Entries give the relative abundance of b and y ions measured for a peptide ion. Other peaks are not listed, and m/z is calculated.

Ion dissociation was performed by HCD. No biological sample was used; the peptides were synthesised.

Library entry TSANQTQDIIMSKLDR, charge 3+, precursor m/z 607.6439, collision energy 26
175.1190 12 y1
189.0870 39 b2
260.1241 4 b3
290.1459 5 y2
309.6821 4 y5^2+
374.1670 11 b4
375.2024 12 y6^2+
403.2299 6 y3
431.7444 8 y7^2+
488.2864 9 y8^2+
502.2256 9 b5
531.3250 5 y4
545.7999 11 y9^2+
603.2733 1 b6
609.8292 23 y10^2+
618.3569 21 y5
660.3530 83 y11^2+
724.3823 39 y12^2+
749.3975 32 y6
781.4037 75 y13^2+
816.9223 100 y14^2+
846.3588 7 b8
860.4384 19 y15^2+
862.4815 29 y7
959.4429 4 b9
975.5656 7 y8
1090.5925 10 y9
1218.6511 5 y10
1319.6987 4 y11

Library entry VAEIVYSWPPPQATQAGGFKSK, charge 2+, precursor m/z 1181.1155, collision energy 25
413.2395 7 b4
512.3079 7 b5
675.3712 4 b6
694.3882 3 y7
707.3779 7 y14^2+
762.4033 6 b7
800.4175 5 y15^2+
925.4652 7 y17^2+
948.4825 12 b8
1316.6957 13 y13
1413.7485 100 y14
1599.8278 8 y15
1686.8599 9 y16
1849.9232 3 y17

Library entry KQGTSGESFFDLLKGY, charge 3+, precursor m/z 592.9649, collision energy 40
182.0812 19 y1
208.1186 2 b4^2+
239.1026 13 y2
257.1608 6 b2
297.1865 2 y5^2+
314.1823 4 b3
344.6667 2 b7^2+
367.1976 100 y3
388.1827 3 b8^2+
415.2299 6 b4
480.2816 30 y4
502.2620 6 b5
559.2834 12 b6
593.3657 14 y5
688.3260 25 b7
708.3926 24 y6
775.3581 32 b8
855.4611 10 y7
922.4265 16 b9
1184.5219 4 b11

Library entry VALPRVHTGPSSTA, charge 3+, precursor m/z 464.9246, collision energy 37
171.1128 100 b2
191.1026 46 y2
284.1969 9 b3
387.2427 17 b7^2+
437.7665 9 b8^2+
462.2195 3 y5
466.2773 30 b9^2+
514.8036 19 b10^2+
537.3508 26 b5
558.3196 10 b11^2+
636.4191 17 b6
773.4781 56 b7
874.5258 12 b8
931.5472 46 b9

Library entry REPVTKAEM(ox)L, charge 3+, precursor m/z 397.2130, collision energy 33
132.1019 19 y1
279.1373 4 y2
286.1510 100 b2
383.2037 59 b3
391.7296 14 b7^2+
456.2509 30 b8^2+
482.2722 42 b4
583.3198 26 b5
607.3120 3 y5
708.3597 6 y6
711.4148 12 b6

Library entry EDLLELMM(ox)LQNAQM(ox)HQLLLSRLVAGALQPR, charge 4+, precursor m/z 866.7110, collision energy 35
175.1190 40 y1
245.0768 100 b2
272.1717 23 y2
358.1609 91 b3
471.2449 27 b4
584.3515 17 y5
600.2875 12 b5
640.8935 24 y12^2+
706.7370 11 y19^3+
712.4100 24 y7
753.9775 28 y14^2+
787.4375 13 y21^3+
818.0068 21 y15^2+
874.1440 14 y23^3+
886.5363 33 y16^2+
917.8242 18 y24^3+
960.0540 13 y17^2+
1024.0833 20 y18^2+
1059.6018 15 y19^2+
1116.6233 38 y20^2+
1180.6526 21 y21^2+

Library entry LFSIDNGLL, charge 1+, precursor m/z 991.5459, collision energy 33
245.1860 9 y2
261.1598 100 b2
348.1918 100 b3
416.2504 29 y4
531.2773 6 y5
576.3028 16 b5
644.3614 8 y6
747.3672 24 b7

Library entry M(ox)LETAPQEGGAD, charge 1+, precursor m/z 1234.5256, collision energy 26
261.1267 2 b2
390.1693 2 b3
448.1674 3 y5
491.2170 2 b4
562.2542 6 b5
576.2260 2 y6
659.3069 1 b6
673.2787 100 y7
744.3159 12 y8
787.3655 2 b7
845.3635 4 y9
916.4081 4 b8
973.4295 2 b9
974.4061 2 y10
1030.4509 2 b10
1101.4882 3 b11

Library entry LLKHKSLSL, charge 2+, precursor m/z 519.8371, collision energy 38
110.0706 32 Imm-H
132.1019 41 y1
219.1339 68 y2
227.1754 17 b2
310.7158 3 b5^2+
342.7056 13 y6^2+
354.2318 13 b6^2+
355.2704 3 b3
406.7531 28 y7^2+
410.7738 11 b7^2+
419.2500 2 y4
454.2898 20 b8^2+
463.2951 28 y8^2+
492.3293 6 b4
547.3450 59 y5
620.4243 8 b5
684.4039 100 y6
707.4563 22 b6
812.4988 60 y7
820.5403 8 b7
907.5724 5 b8
925.5829 10 y8